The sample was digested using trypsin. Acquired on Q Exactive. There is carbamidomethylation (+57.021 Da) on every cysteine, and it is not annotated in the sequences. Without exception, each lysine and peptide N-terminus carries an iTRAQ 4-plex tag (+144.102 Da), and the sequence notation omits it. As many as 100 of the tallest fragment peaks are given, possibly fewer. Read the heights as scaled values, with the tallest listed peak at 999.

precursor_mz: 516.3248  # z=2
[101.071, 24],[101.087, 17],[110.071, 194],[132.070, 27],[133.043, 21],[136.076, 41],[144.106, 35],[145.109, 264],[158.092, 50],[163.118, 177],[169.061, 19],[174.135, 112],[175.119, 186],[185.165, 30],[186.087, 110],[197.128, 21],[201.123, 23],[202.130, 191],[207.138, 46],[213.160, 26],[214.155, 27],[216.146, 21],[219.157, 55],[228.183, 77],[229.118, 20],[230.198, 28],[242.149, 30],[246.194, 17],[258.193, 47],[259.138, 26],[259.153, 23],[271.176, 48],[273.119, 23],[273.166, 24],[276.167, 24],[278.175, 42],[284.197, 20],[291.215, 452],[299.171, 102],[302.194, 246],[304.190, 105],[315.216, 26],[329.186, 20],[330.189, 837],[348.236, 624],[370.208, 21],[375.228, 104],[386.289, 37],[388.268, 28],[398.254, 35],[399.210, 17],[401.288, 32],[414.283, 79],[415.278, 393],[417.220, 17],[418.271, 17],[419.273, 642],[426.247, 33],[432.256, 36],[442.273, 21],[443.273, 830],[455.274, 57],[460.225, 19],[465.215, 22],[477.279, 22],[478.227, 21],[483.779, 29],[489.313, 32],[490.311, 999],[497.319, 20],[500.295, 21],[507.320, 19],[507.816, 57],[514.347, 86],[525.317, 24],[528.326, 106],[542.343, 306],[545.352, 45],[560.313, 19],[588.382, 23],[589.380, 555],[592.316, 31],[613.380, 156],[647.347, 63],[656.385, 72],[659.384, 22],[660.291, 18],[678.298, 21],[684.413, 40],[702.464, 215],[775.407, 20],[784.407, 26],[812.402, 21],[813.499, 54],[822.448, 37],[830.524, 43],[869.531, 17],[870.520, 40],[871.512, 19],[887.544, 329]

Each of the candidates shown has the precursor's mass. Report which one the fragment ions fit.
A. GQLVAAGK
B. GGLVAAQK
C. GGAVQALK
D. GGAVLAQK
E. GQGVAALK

Answer: A (GQLVAAGK).

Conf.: 0.99
Peak identities:
| m/z | ion |
|---|---|
| 101.071 | immonium Q |
| 145.109 | tag ion |
| 174.135 | a1 |
| 185.165 | int LV-CO |
| 202.130 | b1 |
| 213.160 | int LV |
| 214.155 | int QL-CO |
| 242.149 | int QL |
| 284.197 | int LVA |
| 291.215 | y1 |
| 299.171 | int VAAG |
| 302.194 | a2 |
| 330.189 | b2 |
| 348.236 | y2 |
| 415.278 | a3 |
| 419.273 | y3 |
| 426.247 | b3-NH3 |
| 443.273 | b3 |
| 490.311 | y4 |
| 507.320 | precursor-H2O++ |
| 507.816 | precursor-NH3++ |
| 514.347 | a4 |
| 525.317 | b4-NH3 |
| 542.343 | b4 |
| 589.380 | y5 |
| 613.380 | b5 |
| 684.413 | b6 |
| 702.464 | y6 |
| 813.499 | y7-NH3 |
| 830.524 | y7 |